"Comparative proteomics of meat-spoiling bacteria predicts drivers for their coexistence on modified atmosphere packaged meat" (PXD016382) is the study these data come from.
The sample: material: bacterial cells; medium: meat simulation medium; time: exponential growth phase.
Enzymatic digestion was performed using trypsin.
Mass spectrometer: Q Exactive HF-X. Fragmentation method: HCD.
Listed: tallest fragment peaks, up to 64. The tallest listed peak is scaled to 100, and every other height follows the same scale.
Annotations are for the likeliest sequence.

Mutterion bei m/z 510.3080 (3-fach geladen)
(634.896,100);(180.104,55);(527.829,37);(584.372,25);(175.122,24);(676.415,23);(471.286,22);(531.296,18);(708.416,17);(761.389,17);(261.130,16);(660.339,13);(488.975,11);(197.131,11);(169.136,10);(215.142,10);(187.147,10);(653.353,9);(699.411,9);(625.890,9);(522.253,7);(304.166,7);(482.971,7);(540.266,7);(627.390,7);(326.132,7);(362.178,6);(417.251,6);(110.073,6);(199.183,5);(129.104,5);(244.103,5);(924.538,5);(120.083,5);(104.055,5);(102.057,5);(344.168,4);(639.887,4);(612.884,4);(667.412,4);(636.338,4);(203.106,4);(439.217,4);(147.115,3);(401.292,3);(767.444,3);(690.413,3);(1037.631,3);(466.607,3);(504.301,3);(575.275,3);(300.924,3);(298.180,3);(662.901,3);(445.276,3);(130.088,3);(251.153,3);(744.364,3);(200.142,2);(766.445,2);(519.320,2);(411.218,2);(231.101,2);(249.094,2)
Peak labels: 102.06 is imm(E); 104.06 is imm(M); 175.12 is y1; 187.15 is TI-CO internal; 197.13 is b2-CH4SO; 215.14 is TI internal; 249.09 is M(+15.99)T internal; 261.13 is b2; 298.18 is b3-CH4SO; 344.17 is b3-H2O; 362.18 is b3; 401.29 is y3; 471.29 is y8^2; 488.98 is p-CH4SO^3; 504.30 is p-H2O^3; 519.32 is y9-NH3^2; 527.83 is y9^2; 584.37 is y10^2; 625.89 is y11-H2O^2; 627.39 is y5; 634.90 is y11^2; 676.42 is y12-CH4SO^2; 699.41 is y12-H2O^2; 708.42 is y12^2; 924.54 is y8-NH3; 1037.63 is y9-NH3
Interpretation: LM(+15.99)TIIGTRPEIIR
Assignment confidence: 99%
Alternatives: -
Modifications: oxidation on M2
Elemental formula: C67H121N19O19S
Calculated monoisotopic mass: 1527.8807 Da
Intensity explained: 60%
Cleavages seen: 8 of 12
Protein's organism: Carnobacterium maltaromaticum
Precursor neutral mass: 1527.902 Da
Probable second peptide in the scan: MGHITILTENIER (3+), giving 304.17 is y2; 326.13 is b3; 417.25 is y3; 439.22 is b4; 531.30 is y4; 540.27 is b5; 653.35 is b6; 660.34 is y5; 761.39 is y6